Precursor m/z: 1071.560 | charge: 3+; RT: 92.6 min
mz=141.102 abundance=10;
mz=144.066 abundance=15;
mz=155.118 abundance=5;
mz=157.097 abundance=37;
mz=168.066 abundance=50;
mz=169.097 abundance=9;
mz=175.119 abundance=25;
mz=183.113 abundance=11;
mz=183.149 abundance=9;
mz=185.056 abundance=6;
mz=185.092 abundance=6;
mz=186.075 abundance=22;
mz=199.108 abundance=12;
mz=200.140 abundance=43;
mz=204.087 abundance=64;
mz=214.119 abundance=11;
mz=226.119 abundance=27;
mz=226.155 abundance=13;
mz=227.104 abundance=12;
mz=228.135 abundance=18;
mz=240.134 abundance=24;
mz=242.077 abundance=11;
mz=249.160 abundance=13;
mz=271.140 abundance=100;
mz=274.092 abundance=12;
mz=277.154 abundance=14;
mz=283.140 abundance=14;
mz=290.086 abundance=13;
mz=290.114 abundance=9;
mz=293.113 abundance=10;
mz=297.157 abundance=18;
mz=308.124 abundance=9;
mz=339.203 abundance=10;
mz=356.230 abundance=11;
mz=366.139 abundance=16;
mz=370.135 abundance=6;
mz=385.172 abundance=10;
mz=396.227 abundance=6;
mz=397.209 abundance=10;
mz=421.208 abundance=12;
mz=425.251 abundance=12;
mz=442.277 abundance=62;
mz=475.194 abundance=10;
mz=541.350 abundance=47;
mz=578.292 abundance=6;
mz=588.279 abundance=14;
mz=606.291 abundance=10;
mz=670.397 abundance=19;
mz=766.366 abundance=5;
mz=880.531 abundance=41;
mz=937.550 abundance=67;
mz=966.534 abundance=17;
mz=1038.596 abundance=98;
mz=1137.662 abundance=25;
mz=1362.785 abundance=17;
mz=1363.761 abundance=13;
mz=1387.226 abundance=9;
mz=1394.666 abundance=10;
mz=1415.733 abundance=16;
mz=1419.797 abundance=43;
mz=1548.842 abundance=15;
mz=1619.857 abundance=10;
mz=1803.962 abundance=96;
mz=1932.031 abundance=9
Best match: GVNIGGAGSYIYEKPSAEGPQVTGPIEVPVAR
Estimated confidence: 0.99
Modifications: none
Calculated monoisotopic mass: 3211.6513 Da
Cleavages seen: 16 of 31
Taxon: Equus caballus
Order taken from the database: G1-V2, I4-E13, P15-S16, P20-Q21, P25-I26, P29-A31
Identified fragments:
- 175.12: y1
- 442.28: y4
- 541.35: y5
- 670.40: y6
- 880.53: y8
- 937.55: y9
- 1038.60: y10
- 1137.66: y11
- 1362.79: y13
- 1419.80: y14
- 1548.84: y15
- 1619.86: y16
- 1803.96: y18
- 966.53: y19^2
- 157.10: b2
- 271.14: b3
- 425.25: y4-NH3
- 185.09: internal PS
- 200.14: internal NI-CO
- 214.12: internal VN
- 226.12: internal PQ
- 226.16: internal KP
- 228.14: internal NI
- 249.16: internal YI-CO
- 277.15: internal YI
- 283.14: internal GPQ
- 290.11: internal GSY-H2O
- 293.11: internal YE
- 308.12: internal GSY
- 385.17: internal PSAE
- 397.21: internal GPIE
- 421.21: internal YEK

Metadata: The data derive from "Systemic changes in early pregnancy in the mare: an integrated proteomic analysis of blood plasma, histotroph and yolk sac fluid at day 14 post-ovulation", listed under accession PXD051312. The sample derives from Equus caballus. Plasma lysed in Na2CO3 with inhibitors, sonicated, urea/thiourea denatured, reduced (DTT), alkylated (iodoacetamide), Lys-C/trypsin digested, lipids precipitated with formic acid, desalted; processed in batches of 12; LC-MS/MS on Orbitrap (Exactive Plus / Exploris 480). The proteins had been digested by trypsin. Precursor fragmentation: HCD.